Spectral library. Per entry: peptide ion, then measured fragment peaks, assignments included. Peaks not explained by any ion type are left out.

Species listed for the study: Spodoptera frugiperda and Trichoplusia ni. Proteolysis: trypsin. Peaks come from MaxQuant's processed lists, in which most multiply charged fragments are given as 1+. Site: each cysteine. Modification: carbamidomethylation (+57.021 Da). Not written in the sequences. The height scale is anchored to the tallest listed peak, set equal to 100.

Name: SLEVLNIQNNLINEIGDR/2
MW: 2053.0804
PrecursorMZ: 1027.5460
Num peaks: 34
173.129 21 a2
175.119 16 y1
201.124 30 b2
228.134 8 internal LN
229.118 6 internal EV
243.133 3 internal LE
327.202 8 internal VLN
330.167 61 b3
347.168 23 y3
401.240 7 a4
411.225 7 b4-H2O
429.235 23 b4
460.251 15 y4
524.307 3 b5-H2O
542.321 7 b5
589.293 7 y5
639.336 6 b6-NH3
656.363 6 b6
703.338 32 y6
769.449 9 b7
816.422 23 y7
929.505 15 y8
1043.548 17 y9
1140.569 5 y10-NH3
1157.588 58 y10
1267.638 8 y11-H2O
1268.628 32 y11-NH3
1285.650 100 y11
1398.740 34 y12
1495.746 18 y13-NH3
1512.777 58 y13
1608.839 6 y14-NH3
1625.863 45 y14
1724.946 3 y15
Estimated probability: 0.99

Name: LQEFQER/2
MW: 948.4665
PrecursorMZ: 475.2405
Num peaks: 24
120.080 4 immonium F
158.092 1 y1-NH3
175.119 11 y1
214.155 1 a2
225.123 9 b2-NH3
242.150 13 b2
258.108 3 internal QE
276.135 2 internal FQ
281.633 3 y4-NH3++
287.135 1 y2-NH3
290.148 1 y4++
304.161 5 y2
371.191 2 b3
405.176 1 internal QEF
415.193 3 y3-NH3
432.220 7 y3
562.258 3 y4-NH3
579.289 29 y4
690.321 6 y5-H2O
691.312 4 y5-NH3
708.332 100 y5
818.378 23 y6-H2O
819.365 32 y6-NH3
836.389 25 y6
Estimated probability: 0.99

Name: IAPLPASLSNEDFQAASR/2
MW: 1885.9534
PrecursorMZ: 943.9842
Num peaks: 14
141.102 4 internal AP-CO
169.098 9 internal AP
183.149 12 internal PL-CO
211.144 4 internal PL
256.130 4 internal PAS
282.181 10 b3
333.183 3 y3
679.354 5 y6
794.377 5 y7
1037.474 4 y9
1124.489 20 y10
1324.613 16 y12
1395.672 4 y13
1492.706 100 y14
Estimated probability: 0.98